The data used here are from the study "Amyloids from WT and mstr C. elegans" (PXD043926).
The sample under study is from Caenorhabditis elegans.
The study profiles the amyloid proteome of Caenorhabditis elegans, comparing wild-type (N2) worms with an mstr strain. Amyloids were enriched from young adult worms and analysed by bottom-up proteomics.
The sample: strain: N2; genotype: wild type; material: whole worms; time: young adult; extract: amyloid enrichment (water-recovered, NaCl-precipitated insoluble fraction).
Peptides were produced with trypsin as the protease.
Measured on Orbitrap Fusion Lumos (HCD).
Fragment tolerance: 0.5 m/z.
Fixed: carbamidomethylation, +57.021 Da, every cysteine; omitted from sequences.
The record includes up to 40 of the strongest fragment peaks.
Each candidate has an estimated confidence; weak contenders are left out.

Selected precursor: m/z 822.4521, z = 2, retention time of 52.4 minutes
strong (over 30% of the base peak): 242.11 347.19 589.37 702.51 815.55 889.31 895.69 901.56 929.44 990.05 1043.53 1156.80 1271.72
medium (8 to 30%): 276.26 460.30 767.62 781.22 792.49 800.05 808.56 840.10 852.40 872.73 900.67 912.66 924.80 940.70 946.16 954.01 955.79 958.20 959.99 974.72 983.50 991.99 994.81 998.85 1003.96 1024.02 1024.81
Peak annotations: 276.26 [y2 +TR]; 347.19 [y3 +A]; 460.30 [y4 +L]; 589.37 [y5 +E]; 702.51 [y6 +L]; 815.55 [y7 +L]; 929.44 [y8 +N]; 1043.53 [y9 +N]; 1156.80 [y10 +L]; 1271.72 [y11 +D]; 242.11 [b3-H2O]
Peptide matches: {"ASTLDLNNLLELATR": "secure"}
Calculated monoisotopic mass: 1642.8890 Da; Error: +0.4 ppm; Explained intensity: 42%; Cleavages seen: 10 of 14; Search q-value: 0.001; Organism: Caenorhabditis elegans; Measured neutral mass: 1642.890 Da; Residues whose order the peaks leave open: A1-L4, T14-R15